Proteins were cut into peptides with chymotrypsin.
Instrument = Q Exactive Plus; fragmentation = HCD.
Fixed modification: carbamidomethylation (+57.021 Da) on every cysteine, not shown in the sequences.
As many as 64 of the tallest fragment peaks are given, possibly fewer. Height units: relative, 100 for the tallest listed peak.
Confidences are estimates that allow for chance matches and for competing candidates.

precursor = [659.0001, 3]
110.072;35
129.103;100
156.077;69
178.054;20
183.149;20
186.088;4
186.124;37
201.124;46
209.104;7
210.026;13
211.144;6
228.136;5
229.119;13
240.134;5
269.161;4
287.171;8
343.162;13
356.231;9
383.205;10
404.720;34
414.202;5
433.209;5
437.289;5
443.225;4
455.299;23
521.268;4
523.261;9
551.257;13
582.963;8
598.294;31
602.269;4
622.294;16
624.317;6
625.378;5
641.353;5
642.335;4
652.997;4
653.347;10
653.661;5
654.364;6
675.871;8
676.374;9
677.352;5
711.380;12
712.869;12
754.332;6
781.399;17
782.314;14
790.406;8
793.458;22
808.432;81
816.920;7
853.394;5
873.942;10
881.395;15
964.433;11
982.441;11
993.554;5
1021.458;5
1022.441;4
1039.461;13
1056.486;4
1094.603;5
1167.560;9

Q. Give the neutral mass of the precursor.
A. Applying (m/z − 1.00728) × 3 yields 1973.978 Da.

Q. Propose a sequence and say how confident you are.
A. {"DINAHACVTGKPISQGGIH": "99%"}

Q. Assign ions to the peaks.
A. y8+ (808.432); y1+ (156.077); a2+ (201.124); internal GK (186.124); immonium H (110.072); y8++ (404.720); y6+ (598.294); internal PI-CO (183.149); y15++ (781.399); b6+ (622.294); b8+ (881.395); b5+ (551.257); b3+ (343.162); b2+ (229.119); b10+ (1039.461); y14++ (712.869); y7+ (711.380); b9+ (982.441); b9-H2O+ (964.433); y4+ (383.205); y17++ (873.942); b11+ (1167.560); a5+ (523.261); internal TGK (287.171); y17+++ (582.963); y16++ (816.920); internal AH (209.104); internal PI (211.144); y13++ (677.352); b4+ (414.202); y11+ (1094.603); internal IN (228.136); b10-H2O+ (1021.458); y10+ (993.554); y2+ (269.161); parent-H2O+++ (652.997); internal NA (186.088); b10-NH3+ (1022.441)